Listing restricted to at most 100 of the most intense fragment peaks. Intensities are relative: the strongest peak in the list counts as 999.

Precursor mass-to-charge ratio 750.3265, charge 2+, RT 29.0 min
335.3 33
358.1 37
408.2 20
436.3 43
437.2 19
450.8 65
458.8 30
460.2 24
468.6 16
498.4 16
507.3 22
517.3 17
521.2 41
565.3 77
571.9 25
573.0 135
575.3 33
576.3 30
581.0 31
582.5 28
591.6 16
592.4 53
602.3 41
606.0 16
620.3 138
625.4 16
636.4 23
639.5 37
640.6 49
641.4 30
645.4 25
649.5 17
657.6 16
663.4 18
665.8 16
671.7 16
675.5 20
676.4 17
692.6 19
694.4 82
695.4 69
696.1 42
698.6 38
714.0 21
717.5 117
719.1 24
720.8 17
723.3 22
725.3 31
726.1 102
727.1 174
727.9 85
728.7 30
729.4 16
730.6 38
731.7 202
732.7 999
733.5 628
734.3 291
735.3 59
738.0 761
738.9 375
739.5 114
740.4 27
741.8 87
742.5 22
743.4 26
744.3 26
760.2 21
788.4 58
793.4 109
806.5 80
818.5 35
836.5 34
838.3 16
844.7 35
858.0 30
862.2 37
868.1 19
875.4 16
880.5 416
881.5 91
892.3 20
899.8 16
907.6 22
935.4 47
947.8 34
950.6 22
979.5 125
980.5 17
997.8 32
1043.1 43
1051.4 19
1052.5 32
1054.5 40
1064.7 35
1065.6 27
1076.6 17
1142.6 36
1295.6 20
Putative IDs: {"LDEYVWEETC(cam)R": "probable"}
Modifications: carbamidomethylation on C10
Formula: C65H94N16O23S
Calculated monoisotopic mass: 1498.6398 Da
Share of listed intensity explained: 20%
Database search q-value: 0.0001
Order not fixed by the main ion series: L1-D2, C10-R11
Peak assignments:
335.3,y2+
436.3,y3+
565.3,y4+
694.4,y5+
880.5,y6+
979.5,y7+
1142.6,y8+
636.4,y9++
521.2,b4+
620.3,b5+
806.5,b6+
935.4,b7+
1064.7,b8+
602.3,b5-H2O+
788.4,b6-H2O+
592.4,a5+
881.5,y6+ iso1
980.5,y7+ iso1
1065.6,b8+ iso1

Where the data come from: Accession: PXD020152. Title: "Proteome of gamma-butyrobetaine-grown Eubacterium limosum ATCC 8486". Source organism: Eubacterium limosum. Conditions of this sample: strain: ATCC 8486; genome: CP019962.1; material: cells; treatment: gamma-butyrobetaine as growth substrate; dose: 50 mM; medium: defined anaerobic low salt medium. The digest was prepared with trypsin. Measured on Orbitrap Fusion. Low-resolution MS/MS; allow 0.5 m/z on fragment masses.